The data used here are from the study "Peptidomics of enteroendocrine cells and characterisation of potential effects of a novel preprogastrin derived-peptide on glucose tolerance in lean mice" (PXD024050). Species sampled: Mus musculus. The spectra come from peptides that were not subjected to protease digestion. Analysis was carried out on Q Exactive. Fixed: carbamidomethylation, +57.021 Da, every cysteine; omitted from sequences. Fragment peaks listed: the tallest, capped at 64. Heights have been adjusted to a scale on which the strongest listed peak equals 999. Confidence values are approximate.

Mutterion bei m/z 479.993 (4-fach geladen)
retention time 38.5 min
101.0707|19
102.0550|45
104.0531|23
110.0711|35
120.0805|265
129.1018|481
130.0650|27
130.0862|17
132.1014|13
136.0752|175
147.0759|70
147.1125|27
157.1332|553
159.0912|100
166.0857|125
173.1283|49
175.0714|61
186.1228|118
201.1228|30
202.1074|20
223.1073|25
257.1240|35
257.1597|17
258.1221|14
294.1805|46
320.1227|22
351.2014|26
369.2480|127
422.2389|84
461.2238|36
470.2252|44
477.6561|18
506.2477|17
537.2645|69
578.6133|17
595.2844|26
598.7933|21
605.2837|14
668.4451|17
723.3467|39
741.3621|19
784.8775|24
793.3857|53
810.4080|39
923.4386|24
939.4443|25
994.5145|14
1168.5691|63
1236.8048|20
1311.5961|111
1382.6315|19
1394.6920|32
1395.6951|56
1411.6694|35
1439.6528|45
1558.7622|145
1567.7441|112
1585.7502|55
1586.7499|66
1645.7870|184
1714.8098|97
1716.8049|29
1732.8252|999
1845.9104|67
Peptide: ALSSYTRSKEAWDAGKF
Reliability: almost certain
PTMs: none
Monoisotopic mass: 1915.9428 Da
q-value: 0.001
Ion assignments:
ion	m/z
imm(E)	102.0550
imm(F)	120.0805
imm(Y)	136.0752
internal SS-CO	147.0759
a2	157.1332
imm(W)	159.0912
y1	166.0857
internal LS-CO	173.1283
internal SS	175.0714
internal GK	186.1228
internal LS	201.1228
internal AGK	257.1597
internal AW	258.1221
y2	294.1805
y3	351.2014
y4	422.2389
y5	537.2645
y6	723.3467
y12	1395.6951
y13	1558.7622
y14	1645.7870
y15-H2O	1714.8098
y15	1732.8252
y16	1845.9104